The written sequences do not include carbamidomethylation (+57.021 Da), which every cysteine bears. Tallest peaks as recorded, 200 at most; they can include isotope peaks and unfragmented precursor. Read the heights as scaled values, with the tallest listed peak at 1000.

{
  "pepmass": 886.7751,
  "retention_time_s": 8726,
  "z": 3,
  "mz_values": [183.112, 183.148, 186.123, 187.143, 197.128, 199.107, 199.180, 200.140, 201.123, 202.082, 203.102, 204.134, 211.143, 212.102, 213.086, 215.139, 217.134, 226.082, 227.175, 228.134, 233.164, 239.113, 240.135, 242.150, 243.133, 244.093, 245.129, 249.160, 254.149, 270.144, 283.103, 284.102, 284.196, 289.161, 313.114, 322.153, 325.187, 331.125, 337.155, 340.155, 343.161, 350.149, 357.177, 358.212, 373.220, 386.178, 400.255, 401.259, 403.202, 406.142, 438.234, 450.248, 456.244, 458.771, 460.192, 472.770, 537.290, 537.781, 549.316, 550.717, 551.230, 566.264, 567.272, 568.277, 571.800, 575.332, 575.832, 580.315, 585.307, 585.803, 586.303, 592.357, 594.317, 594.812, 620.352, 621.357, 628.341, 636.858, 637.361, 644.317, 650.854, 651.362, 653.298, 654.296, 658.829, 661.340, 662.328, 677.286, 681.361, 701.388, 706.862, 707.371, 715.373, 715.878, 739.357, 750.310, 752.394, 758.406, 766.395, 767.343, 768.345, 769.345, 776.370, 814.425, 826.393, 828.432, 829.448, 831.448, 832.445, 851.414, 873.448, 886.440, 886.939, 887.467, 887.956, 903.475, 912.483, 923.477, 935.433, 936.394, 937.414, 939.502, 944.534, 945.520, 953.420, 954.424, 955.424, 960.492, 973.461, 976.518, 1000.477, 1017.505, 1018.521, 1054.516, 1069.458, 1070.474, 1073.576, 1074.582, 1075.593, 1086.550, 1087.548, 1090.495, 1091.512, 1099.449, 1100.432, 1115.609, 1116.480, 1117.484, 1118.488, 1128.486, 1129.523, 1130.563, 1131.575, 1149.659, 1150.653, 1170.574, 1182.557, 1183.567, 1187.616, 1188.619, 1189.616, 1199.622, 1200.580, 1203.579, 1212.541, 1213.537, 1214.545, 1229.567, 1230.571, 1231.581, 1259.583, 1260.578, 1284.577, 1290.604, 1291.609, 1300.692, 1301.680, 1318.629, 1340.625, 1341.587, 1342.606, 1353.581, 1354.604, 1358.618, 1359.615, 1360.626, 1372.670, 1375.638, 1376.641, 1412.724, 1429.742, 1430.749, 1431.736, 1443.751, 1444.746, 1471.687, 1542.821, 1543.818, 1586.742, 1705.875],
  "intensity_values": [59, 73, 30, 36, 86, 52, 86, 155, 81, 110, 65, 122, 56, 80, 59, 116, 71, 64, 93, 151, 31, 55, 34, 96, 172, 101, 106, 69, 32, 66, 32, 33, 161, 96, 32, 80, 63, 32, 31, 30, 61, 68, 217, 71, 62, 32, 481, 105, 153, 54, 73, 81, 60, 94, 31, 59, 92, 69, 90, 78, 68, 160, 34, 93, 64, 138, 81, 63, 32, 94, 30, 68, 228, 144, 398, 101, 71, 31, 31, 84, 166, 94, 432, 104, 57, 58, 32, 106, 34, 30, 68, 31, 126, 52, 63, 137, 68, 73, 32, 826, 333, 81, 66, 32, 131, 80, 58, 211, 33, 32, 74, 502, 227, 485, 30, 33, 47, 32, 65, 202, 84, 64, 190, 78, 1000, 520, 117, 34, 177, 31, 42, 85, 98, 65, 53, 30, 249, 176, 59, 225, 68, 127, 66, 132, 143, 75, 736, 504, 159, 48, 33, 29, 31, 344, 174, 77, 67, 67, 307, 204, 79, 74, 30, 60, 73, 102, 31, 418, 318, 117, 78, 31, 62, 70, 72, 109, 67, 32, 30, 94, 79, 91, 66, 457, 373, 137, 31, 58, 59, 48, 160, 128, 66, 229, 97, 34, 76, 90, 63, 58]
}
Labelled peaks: 289.161 y2+, 403.202 y3+, 566.264 y4+, 653.298 y5+, 767.343 y6+, 953.420 y7+, 1116.480 y8+, 1229.567 y9+, 1358.618 y10+, 1471.687 y11+, 284.196 b3+, 549.316 b5+, 620.352 b6+, 831.448 b8+, 944.534 b9+, 472.770 b9++, 1073.576 b10+, 537.290 b10++, 1187.616 b11+, 594.317 b11++, 1300.692 b12+, 650.854 b12++, 1429.742 b13+, 715.373 b13++, 1542.821 b14+, 1705.875 b15+, 386.178 y3-NH3+, 750.310 y6-NH3+, 936.394 y7-NH3+, 1099.449 y8-NH3+, 1212.541 y9-NH3+, 1341.587 y10-NH3+, 814.425 b8-NH3+, 1170.574 b11-NH3+, 585.307 b11-H2O++, 585.803 b11-NH3++, 1412.724 b13-NH3+, 706.862 b13-NH3++, 592.357 a6+, 199.180 internal II-CO, 200.140 internal NL-CO, 202.082 internal NS, 212.102 internal PN, 215.139 internal LE-CO, 226.082 internal EN-H2O, 227.175 internal II, 228.134 internal NL, 242.150 internal IQ, 243.133 internal LE, 244.093 internal EN, 322.153 internal YW-CO, 325.187 internal PNL, 350.149 internal YW, 357.177 internal NLE, 450.248 internal IQHA, 567.272 y4+ 13C, 586.303 b11-NH3++ 13C, 621.357 b6+ 13C, 654.296 y5+ 13C, 715.878 b13++ 13C, 768.345 y6+ 13C, 769.345 y6+ 13C2, 832.445 b8+ 13C, 954.424 y7+ 13C, 955.424 y7+ 13C2, 1074.582 b10+ 13C, 1075.593 b10+ 13C2, 1117.484 y8+ 13C, 1118.488 y8+ 13C2, 1188.619 b11+ 13C, 1189.616 b11+ 13C2, 1213.537 y9-NH3+ 13C, 1214.545 y9-NH3+ 13C2, 1230.571 y9+ 13C, 1231.581 y9+ 13C2, 1359.615 y10+ 13C, 1360.626 y10+ 13C2, 1430.749 b13+ 13C, 1543.818 b14+ 13C
First choice: GIIQHAPNLENIELYWNSYNNR 99%
Molecular formula: C119H176N34O36
Intensity explained: 58%
Bond coverage: 16 of 21
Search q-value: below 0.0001
Organism: Mus musculus
Neutral mass: 2657.303 Da
Order taken from the database: G1-I3, Q4-H5, P7-N8, N21-R22

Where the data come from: The sample was obtained from Mus musculus. Sample conditions: genotype: wild type. The digest was prepared with trypsin. Data were collected with HCD fragmentation on Q Exactive Plus.